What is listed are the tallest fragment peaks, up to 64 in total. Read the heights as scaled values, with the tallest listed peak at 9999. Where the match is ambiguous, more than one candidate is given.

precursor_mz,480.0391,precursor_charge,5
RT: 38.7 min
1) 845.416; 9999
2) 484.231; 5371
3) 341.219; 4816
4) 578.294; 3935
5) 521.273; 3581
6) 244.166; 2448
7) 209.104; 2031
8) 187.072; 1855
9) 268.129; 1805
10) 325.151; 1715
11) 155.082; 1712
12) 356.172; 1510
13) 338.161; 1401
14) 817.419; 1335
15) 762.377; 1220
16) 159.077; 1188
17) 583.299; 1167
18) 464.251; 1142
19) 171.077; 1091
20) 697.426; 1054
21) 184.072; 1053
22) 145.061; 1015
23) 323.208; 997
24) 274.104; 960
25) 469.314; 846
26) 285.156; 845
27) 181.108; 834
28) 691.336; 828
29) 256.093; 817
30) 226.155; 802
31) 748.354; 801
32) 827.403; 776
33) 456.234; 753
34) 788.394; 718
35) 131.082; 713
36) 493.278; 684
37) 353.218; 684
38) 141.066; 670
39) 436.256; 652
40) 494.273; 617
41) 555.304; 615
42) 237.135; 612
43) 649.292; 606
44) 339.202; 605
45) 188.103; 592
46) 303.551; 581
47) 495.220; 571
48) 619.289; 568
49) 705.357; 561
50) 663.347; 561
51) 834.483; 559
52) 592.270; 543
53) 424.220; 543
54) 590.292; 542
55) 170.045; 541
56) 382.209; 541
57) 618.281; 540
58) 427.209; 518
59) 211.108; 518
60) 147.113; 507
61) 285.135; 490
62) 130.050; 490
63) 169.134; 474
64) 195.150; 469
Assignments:
| m/z | ion |
|---|---|
| 147.113 | y1 +K |
| 244.166 | y2 +P |
| 341.219 | y3 +P |
| 469.314 | y4 +K |
| 697.426 | y6 +VE |
| 834.483 | y7 +H |
| 663.347 | y12^2+ |
| 209.104 | b2 +HA |
| 356.172 | b3 +F |
| 427.209 | b4 +A |
| 484.231 | b5 +G |
| 583.299 | b6 +V |
| 226.155 | y2-H2O |
| 323.208 | y3-H2O |
| 338.161 | b3-H2O |
| 181.108 | a2 |
| 456.234 | a5 |
| 555.304 | a6 |
| 256.093 | int. SGE-H2O |
| 274.104 | int. SGE |
| 285.156 | int. AGVG |
| 494.273 | int. HVEK |
Likeliest peptide: HAFAGVGSGESASGEAFHVEKPPK, probability 0.99
Mods: none
Elemental formula: C106H158N30O34
Calculated monoisotopic mass: 2395.1557 Da
Share of listed intensity explained: 38%
Backbone bonds with an ion: 12 of 23
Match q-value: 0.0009
Neutral mass: 2395.159 Da

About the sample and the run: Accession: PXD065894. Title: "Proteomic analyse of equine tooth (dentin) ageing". Species: Equus caballus. The sample: material: dentin. Protease used: trypsin. Instrument = Q Exactive HF.